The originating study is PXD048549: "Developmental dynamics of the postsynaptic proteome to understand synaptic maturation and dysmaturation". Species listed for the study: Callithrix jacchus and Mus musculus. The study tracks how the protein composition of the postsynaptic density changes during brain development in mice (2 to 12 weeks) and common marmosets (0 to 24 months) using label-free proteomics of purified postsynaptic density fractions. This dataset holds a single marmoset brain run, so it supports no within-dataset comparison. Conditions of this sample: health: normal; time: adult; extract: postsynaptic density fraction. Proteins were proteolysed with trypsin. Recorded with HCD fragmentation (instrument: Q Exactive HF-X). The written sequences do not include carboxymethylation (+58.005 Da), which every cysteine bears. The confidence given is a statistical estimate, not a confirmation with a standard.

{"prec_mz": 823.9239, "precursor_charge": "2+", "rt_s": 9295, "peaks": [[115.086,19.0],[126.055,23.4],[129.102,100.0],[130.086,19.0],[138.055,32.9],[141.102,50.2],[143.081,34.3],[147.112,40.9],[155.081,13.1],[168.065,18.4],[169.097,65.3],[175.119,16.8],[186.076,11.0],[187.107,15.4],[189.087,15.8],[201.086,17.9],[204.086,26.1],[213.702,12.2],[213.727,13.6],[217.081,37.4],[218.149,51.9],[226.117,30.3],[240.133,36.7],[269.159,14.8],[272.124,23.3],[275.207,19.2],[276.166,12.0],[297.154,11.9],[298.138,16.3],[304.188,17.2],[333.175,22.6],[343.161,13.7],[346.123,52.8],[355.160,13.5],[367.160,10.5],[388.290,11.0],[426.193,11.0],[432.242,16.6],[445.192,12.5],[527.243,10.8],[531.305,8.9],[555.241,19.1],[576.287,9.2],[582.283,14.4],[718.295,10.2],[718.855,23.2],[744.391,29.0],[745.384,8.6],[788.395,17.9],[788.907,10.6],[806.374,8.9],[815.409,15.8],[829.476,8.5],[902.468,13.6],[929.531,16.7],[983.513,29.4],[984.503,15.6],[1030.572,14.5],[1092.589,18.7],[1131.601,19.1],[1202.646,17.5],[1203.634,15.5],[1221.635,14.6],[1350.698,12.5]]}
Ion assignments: 129.10 is y1-H2O, 130.09 is y1-NH3, 147.11 is y1, 189.09 is a2, 217.08 is b2, 218.15 is y2, 333.18 is y3, 346.12 is b3, 432.24 is y4, 445.19 is b4, 531.31 is y5, 815.41 is p-NH3++, 902.47 is y8, 1030.57 is y9, 1202.65 is y11
Peptide matches:
1. SEEVATKEELVVDAK: 90%
Modifications: none
Formula: C70H119N17O28
Monoisotopic mass: 1645.8410 Da
Mass error: -4.7 ppm
Intensity explained: 32%
Bond coverage: 10 of 14
Protein match: Neurofilament medium polypeptide (NEFM, A0A8I3WVA2)
Residues: 664-678
Organism: Callithrix jacchus
Residues whose order the peaks leave open: S1-E2, A5-T6, E8-L10
Likely also present: APGAEEYAQQDVLKK (2+), giving 169.10 is b2, 226.12 is b3, 275.21 is y2, 297.15 is b4, 388.29 is y3, 426.19 is b5, 555.24 is b6, 1221.64 is y10